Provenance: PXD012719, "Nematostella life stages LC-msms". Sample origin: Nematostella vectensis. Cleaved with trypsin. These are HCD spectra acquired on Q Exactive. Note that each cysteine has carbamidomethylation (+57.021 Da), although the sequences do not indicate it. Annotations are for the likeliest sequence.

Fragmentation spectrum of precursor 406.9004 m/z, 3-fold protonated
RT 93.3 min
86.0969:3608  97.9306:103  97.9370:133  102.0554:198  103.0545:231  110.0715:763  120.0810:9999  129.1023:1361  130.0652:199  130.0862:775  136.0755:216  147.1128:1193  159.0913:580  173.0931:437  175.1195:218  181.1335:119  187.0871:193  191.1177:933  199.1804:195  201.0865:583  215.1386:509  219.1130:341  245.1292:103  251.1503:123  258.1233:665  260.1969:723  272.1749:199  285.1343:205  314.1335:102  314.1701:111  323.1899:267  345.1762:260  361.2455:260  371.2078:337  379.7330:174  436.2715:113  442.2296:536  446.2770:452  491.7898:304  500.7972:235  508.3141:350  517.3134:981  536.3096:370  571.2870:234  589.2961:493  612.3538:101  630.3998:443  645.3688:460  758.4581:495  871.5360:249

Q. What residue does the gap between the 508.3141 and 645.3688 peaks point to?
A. Observed difference: 137.0547. Matching residue: histidine (H). Residue mass: 137.0589.

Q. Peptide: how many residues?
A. It has 10 residues.

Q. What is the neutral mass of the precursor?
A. By the relation M = (m/z − 1.00728) × 3, M is 1217.679 Da.

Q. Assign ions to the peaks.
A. 147.1128 y1 +K | 260.1969 y2 +L | 361.2455 y3 +T | 508.3141 y4 +F | 645.3688 y5 +H | 323.1899 y5 2+ | 758.4581 y6 +L | 379.7330 y6 2+ | 871.5360 y7 +I | 436.2715 y7 2+ | 500.7972 y8 2+ +E | 536.3096 y9 2+ +A | 219.1130 b2 +FA | 129.1023 y1-H2O | 130.0862 y1-NH3 | 491.7898 y8-H2O 2+ | 191.1177 a2 | 173.0931 int AE-CO | 201.0865 int AE | 215.1386 int TL | 251.1503 int LH | 285.1343 int HF | 314.1701 int AEI | 86.0969 imm. L/I | 102.0554 imm. E | 110.0715 imm. H | 120.0810 imm. F

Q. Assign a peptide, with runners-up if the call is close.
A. FAEILHFTLK, 0.99